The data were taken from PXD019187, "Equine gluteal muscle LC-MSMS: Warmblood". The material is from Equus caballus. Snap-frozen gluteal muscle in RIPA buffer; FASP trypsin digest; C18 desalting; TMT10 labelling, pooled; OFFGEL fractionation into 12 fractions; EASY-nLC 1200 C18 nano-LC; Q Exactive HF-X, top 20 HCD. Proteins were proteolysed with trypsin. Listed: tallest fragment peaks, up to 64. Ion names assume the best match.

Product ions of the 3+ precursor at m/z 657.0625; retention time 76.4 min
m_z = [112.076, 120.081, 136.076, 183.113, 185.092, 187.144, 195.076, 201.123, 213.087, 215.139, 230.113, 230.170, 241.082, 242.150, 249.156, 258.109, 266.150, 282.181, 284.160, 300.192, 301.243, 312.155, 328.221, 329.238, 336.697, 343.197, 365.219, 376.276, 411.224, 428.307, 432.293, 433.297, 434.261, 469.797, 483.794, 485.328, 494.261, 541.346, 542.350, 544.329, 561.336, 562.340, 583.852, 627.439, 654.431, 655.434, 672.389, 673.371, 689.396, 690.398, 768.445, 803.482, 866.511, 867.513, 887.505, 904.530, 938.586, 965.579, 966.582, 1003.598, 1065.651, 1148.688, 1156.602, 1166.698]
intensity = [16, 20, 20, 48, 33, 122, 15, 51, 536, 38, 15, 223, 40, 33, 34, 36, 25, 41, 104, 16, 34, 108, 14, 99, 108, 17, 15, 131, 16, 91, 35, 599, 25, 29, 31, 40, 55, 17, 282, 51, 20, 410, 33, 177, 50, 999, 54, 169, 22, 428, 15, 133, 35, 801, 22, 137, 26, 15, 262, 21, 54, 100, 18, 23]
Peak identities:
376.28,y1 +K(tmt)
433.30,y2 +G
562.34,y3 +E
690.40,y4 +Q
803.48,y5 +I
904.53,y6 +T
1003.60,y7 +V
329.24,b1 +(tmt)-V
428.31,b2 +V
485.33,b3 +G
542.35,b4 +G
655.43,b5 +L
867.51,b7 +PD
966.58,b8 +V
1065.65,b9 +V
1166.70,b10 +T
544.33,y3-H2O
672.39,y4-H2O
673.37,y4-NH3
336.70,y4-H2O++
887.51,y6-NH3
1148.69,b10-H2O
301.24,a1
627.44,a5
938.59,a8
183.11,VT-H2O internal
185.09,PD-CO internal
187.14,TI-CO internal
201.12,VT internal
213.09,PD internal
215.14,TI internal
230.11,QE-CO internal
242.15,IQ internal
258.11,QE internal
282.18,VVT-H2O internal
300.19,VVT internal
312.16,PDV internal
343.20,TIQ internal
411.22,PDVV internal
230.17,tag ion
Best hit: (tmt)-VVGGLPDVVTIQEGK(tmt), firm, 99%
Elemental formula: C83[13C]8H155N19[15N]2O26
Monoisotopic mass: 1968.1661 Da
Precursor error: -0.2 ppm
Cleavages seen: 13 of 14
Protein's organism: Equus caballus